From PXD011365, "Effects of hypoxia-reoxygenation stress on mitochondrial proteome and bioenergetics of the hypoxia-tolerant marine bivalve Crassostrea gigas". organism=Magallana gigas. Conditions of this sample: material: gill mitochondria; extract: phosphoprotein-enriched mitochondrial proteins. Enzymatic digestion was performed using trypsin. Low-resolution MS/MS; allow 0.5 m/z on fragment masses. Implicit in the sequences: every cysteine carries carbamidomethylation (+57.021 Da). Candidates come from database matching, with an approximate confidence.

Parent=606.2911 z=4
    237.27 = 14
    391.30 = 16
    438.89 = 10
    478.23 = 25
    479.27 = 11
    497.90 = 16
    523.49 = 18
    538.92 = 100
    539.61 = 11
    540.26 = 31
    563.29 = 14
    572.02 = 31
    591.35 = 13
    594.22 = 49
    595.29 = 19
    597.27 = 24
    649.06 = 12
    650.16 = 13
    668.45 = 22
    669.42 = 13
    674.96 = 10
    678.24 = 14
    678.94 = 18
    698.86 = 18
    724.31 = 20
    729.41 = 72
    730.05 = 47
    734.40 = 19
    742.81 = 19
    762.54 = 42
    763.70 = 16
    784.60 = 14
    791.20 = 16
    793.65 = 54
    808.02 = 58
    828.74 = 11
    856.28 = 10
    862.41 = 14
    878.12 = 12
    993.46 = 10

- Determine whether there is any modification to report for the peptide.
  No, nothing to report.

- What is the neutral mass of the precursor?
  Subtract 1.00728 from the m/z and multiply the result by 4: 2421.135 Da.

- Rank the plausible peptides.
  HVLEDDKTETEVQMVQHMPR
Confidence: 99%

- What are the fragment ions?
  - 729.41: y18+++
- 793.65: y13++
- 594.22: b5
- 762.54: y19+++
- 572.02: y14+++
- 540.26: y4
- 668.45: y5
- 595.29: b5 isotope
- 742.81: y12++
- 698.86: b12++
- 237.27: b2
- 563.29: y9++
- 678.24: y11++
- 784.60: y13-H2O++
- 878.12: b15++
- 649.06: y16+++ or b11++
- 828.74: b14++

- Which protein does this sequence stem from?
  Uncharacterized protein (CGI_10028468, K1S2Y0), residues 271 to 290; it is shared, with other genes numbering 1.